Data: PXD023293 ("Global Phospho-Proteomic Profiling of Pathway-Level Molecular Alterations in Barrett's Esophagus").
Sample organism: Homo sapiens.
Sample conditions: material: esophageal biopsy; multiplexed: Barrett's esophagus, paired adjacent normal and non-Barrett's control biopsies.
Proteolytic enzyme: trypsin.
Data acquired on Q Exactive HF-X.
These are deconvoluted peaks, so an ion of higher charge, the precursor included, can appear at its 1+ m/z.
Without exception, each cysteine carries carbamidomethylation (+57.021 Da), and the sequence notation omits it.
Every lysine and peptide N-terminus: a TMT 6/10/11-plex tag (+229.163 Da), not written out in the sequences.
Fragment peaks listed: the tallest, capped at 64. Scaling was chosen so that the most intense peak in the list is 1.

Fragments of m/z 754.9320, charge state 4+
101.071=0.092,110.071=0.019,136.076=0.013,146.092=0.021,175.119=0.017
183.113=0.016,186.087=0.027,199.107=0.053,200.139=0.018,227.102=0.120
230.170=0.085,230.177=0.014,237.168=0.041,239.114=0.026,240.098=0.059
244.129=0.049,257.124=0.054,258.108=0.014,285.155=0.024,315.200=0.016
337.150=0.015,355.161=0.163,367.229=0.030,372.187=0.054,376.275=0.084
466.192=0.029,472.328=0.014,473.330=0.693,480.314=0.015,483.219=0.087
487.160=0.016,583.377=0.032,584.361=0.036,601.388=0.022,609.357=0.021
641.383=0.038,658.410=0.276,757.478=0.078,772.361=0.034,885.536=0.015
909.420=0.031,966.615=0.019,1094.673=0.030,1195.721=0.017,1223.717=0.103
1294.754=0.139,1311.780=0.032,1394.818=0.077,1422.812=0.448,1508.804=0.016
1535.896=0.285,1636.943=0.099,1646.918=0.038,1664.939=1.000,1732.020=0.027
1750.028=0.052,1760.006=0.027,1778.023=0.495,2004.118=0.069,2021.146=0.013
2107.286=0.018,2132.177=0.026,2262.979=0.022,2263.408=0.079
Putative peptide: HLEKQEAQLELPEQQVGQPK
How sure: confident
Explained intensity: 90%
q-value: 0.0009
Protein match: Involucrin (IVL, P07476)
Protein's organism: Homo sapiens
Measured neutral mass: 3015.699 Da
Order not shown by the fragments: P12-E13
Fragment matches:
mz,ion
1664.939,b10
473.330,y2
1778.023,b11
1422.812,b8
1535.896,b9
658.410,y4
355.161,internal PEQ
1294.754,b7
227.102,internal PE
1223.717,b6
1636.943,a10
101.071,Imm-Q
483.219,internal PEQQ
230.170,whole tag
376.275,y1
757.478,y5
1394.818,a8
2004.118,b13
240.098,internal QE-H2O
257.124,internal QQ
199.107,internal PE-CO
1750.028,a11
237.168,y2^2
1646.918,b10-H2O
641.383,y4-NH3
584.361,y3-NH3
583.377,y3-H2O
1094.673,b5
367.229,b1
1760.006,b11-H2O
186.087,internal GQ
2132.177,b14
285.155,internal QVG
601.388,y3
609.357,b3
966.615,b4
110.071,Imm-H
1195.721,a6
885.536,y6
480.314,b2
337.150,internal PEQ-H2O
258.108,internal QE